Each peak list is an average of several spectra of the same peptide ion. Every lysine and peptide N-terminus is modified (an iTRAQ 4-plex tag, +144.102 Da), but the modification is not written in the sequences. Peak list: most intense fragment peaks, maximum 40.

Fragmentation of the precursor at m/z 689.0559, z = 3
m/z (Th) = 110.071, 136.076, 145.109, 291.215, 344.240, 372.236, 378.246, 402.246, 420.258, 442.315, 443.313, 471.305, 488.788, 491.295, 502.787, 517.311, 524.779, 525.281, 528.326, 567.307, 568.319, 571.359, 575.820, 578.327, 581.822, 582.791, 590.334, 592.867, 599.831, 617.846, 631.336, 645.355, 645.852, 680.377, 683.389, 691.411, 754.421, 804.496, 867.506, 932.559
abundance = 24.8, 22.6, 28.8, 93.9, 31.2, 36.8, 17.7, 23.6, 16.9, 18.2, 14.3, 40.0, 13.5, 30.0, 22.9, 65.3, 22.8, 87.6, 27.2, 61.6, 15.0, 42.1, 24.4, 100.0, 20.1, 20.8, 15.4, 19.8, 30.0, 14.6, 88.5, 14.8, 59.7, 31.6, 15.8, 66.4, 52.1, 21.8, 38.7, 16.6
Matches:
1) AGVVGPELHEQLLSAEK 0.99
Modifications: only the fixed ones | Theoretical neutral mass: 2064.1459 Da | Matched intensity: 62% | Bond coverage: 13 of 16
What each peak is:
110.071 → imm H
145.109 → tag ion
291.215 → y1
344.240 → a3
372.236 → b3
402.246 → y2-H2O
420.258 → y2
443.313 → a4
471.305 → b4
491.295 → y3
502.787 → b9++
528.326 → b5
567.307 → b10++
578.327 → y4
599.831 → y9++
631.336 → b11++
691.411 → y5
754.421 → b7
804.496 → y6
867.506 → b8
932.559 → y7

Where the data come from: In terms of species, the sample is from Plasmodium falciparum. Fragmentation by HCD.